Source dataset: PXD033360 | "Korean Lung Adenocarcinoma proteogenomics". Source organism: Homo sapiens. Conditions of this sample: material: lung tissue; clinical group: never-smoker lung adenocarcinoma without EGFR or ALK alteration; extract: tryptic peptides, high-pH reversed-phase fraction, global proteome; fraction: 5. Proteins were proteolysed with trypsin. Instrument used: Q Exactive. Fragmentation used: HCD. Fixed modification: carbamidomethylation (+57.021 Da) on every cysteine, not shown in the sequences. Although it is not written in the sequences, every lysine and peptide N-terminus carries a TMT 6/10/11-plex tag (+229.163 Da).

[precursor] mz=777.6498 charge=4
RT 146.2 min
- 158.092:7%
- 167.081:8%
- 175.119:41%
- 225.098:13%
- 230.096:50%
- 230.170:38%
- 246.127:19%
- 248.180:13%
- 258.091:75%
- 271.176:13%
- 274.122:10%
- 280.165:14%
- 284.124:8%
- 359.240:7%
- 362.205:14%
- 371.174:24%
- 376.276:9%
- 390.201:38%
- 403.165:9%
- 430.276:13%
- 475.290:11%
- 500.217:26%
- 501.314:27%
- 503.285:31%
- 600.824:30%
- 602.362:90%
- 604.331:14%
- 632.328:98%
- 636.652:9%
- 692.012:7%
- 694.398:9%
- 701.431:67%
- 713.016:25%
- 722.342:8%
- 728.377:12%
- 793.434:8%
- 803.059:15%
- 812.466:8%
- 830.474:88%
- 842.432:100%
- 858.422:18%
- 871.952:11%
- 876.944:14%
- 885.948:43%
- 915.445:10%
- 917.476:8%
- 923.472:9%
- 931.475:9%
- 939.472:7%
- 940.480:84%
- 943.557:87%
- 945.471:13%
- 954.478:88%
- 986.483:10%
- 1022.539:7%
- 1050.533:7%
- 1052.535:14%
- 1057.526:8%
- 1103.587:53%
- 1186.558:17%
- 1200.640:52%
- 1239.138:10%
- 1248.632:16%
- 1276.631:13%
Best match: CLEPEGAAELRLDSHPCLEVTAAALR [99%]
Precursor mass error: -1.3 ppm; Cleavages seen: 21 of 25; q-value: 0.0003; Taxon: Homo sapiens
Fragment matches:
- 158.092:7% = y1-17
- 167.081:8% = unassigned
- 175.119:41% = y1
- 225.098:13% = internal-SH
- 230.096:50% = internal-PC-28
- 230.170:38% = intact tag
- 246.127:19% = internal-CL-28
- 248.180:13% = unassigned
- 258.091:75% = internal-PC
- 271.176:13% = y2-17
- 274.122:10% = internal-CL
- 280.165:14% = unassigned
- 284.124:8% = internal-PEG
- 359.240:7% = y3
- 362.205:14% = a1
- 371.174:24% = internal-PCL
- 376.276:9% = unassigned
- 390.201:38% = b1
- 403.165:9% = internal-CLE
- 430.276:13% = y4
- 475.290:11% = a2
- 500.217:26% = internal-PCLE
- 501.314:27% = y5
- 503.285:31% = b2
- 600.824:30% = y11^2
- 602.362:90% = y6
- 604.331:14% = a3
- 632.328:98% = b3
- 636.652:9% = b15^3
- 692.012:7% = unassigned
- 694.398:9% = unassigned
- 701.431:67% = y7
- 713.016:25% = unassigned
- 722.342:8% = b17^3
- 728.377:12% = b11^2
- 793.434:8% = unassigned
- 803.059:15% = b19^3
- 812.466:8% = y8-18
- 830.474:88% = y8
- 842.432:100% = b13^2
- 858.422:18% = b5
- 871.952:11% = unassigned
- 876.944:14% = b14-18^2
- 885.948:43% = b14^2
- 915.445:10% = b6
- 917.476:8% = unassigned
- 923.472:9% = unassigned
- 931.475:9% = unassigned
- 939.472:7% = unassigned
- 940.480:84% = unassigned
- 943.557:87% = y9
- 945.471:13% = b15-18^2
- 954.478:88% = b15^2
- 986.483:10% = b7
- 1022.539:7% = unassigned
- 1050.533:7% = unassigned
- 1052.535:14% = unassigned
- 1057.526:8% = b8
- 1103.587:53% = y10
- 1186.558:17% = b9
- 1200.640:52% = y11
- 1239.138:10% = unassigned
- 1248.632:16% = unassigned
- 1276.631:13% = unassigned